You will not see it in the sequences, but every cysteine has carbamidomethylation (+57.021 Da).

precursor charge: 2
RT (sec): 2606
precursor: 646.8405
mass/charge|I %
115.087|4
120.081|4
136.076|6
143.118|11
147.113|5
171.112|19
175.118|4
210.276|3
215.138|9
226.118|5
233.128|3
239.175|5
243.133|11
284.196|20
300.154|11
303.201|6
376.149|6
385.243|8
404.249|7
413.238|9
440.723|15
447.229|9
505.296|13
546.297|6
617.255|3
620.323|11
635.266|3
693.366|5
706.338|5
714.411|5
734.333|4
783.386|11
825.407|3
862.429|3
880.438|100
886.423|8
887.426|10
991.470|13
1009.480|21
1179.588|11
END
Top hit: not identified

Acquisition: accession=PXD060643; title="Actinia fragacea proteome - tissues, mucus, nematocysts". Material from Actinia fragacea was analysed. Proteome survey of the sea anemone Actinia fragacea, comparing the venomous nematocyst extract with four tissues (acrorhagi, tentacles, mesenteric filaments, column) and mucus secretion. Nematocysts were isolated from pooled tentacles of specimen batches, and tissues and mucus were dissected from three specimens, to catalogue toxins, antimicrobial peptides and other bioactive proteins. Digestion was done with trypsin. Run on Q Exactive HF.